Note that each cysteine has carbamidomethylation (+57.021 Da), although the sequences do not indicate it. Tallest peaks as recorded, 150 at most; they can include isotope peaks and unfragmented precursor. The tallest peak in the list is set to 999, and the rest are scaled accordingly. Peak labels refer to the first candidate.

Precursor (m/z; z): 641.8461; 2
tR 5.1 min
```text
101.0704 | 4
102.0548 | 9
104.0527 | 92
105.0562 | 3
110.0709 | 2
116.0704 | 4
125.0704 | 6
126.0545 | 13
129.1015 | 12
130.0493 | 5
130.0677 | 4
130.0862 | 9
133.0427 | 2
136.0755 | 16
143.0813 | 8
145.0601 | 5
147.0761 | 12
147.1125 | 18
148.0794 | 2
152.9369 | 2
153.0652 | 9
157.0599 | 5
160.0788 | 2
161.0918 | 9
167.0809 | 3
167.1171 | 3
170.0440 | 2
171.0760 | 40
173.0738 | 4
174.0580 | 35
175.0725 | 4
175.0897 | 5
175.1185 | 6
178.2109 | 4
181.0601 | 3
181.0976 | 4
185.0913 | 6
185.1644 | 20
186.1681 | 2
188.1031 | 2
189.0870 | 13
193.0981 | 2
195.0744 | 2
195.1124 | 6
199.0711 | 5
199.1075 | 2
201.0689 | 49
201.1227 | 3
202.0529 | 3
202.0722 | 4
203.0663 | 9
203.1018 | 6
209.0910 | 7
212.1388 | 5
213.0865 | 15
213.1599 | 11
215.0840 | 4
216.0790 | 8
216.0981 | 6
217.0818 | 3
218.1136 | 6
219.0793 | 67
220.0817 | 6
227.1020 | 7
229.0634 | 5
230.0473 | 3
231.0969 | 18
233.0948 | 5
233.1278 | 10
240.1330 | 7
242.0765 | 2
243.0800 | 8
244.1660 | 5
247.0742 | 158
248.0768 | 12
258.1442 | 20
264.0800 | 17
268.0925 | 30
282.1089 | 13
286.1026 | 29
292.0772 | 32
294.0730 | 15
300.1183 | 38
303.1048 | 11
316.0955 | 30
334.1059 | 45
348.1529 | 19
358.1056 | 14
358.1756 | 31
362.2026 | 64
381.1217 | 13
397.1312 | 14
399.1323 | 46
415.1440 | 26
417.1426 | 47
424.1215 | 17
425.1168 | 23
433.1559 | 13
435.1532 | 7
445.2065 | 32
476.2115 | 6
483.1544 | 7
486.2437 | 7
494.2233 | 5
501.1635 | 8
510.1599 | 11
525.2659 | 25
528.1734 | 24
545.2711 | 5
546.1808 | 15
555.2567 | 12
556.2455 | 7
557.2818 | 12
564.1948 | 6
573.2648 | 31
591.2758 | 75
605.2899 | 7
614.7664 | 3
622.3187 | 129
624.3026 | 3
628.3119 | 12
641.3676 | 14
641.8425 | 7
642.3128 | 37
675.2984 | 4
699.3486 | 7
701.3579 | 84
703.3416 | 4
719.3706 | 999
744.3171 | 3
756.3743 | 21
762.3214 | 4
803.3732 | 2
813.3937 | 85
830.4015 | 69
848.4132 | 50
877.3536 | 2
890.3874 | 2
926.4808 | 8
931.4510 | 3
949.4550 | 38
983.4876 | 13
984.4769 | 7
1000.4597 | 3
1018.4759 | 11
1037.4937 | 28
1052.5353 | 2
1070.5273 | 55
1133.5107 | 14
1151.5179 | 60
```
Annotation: y1 +R = 175.12, y4 +SSH = 486.24, y5 +A = 557.28, y6 +A = 628.31, y7 +A = 699.35, y8 +G = 756.37, y9 +G = 813.39, y10 +L = 926.48, y11 +G = 983.49, y12 +S = 1070.53, b2 +VL = 213.16, y12-18 = 1052.54, a2 = 185.16, parent^2 = 641.84, imm. H = 110.07, a2 13C = 186.17
Call: VLSGLGGAAASSHR (strong, 90%)
Elemental formula: C53H91N19O18; Intensity explained: 8%

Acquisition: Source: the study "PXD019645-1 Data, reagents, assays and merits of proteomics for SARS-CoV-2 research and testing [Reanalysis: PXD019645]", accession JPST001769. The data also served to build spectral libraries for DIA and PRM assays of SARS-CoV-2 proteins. The enzyme used for digestion was trypsin. Tandem mass spectra were obtained on Orbitrap Fusion Lumos.